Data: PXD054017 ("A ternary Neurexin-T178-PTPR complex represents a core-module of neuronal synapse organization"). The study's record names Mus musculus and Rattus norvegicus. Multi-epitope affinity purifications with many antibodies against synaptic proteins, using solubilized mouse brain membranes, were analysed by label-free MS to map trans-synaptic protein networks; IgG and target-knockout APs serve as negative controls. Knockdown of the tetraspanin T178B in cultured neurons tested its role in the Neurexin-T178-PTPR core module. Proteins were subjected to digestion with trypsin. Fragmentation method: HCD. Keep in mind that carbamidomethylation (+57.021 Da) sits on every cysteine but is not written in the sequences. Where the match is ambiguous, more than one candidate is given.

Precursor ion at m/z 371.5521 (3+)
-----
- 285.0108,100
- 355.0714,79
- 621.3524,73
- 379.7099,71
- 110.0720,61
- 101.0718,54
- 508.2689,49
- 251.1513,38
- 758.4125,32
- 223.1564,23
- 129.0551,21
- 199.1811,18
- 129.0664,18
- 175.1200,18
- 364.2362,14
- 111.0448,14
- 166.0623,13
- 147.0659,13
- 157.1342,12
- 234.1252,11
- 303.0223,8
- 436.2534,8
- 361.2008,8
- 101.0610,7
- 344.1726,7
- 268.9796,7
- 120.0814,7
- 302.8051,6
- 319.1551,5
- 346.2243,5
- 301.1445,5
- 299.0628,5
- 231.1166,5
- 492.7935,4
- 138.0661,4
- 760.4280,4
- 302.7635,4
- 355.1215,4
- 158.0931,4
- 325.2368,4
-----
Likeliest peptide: GALIHLFWR
Chance of being right: 0.99
PTMs: none | Precursor error: +4.8 ppm | Intensity explained: 58% | Bond coverage: 7 of 8 | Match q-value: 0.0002 | Residues whose order the peaks leave open: G1-A2
Ions assigned:
ion	m/z
a2	101.0718
immonium H	110.0720
immonium F	120.0814
b2	129.0664
y1-NH3	158.0931
y1	175.1200
internal-IH-CO	223.1564
internal-IH	251.1513
y2-NH3	344.1726
y2	361.2008
internal-LIH	364.2362
y5++	379.7099
y6++	436.2534
y7++	492.7935
y3	508.2689
y4	621.3524
y5	758.4125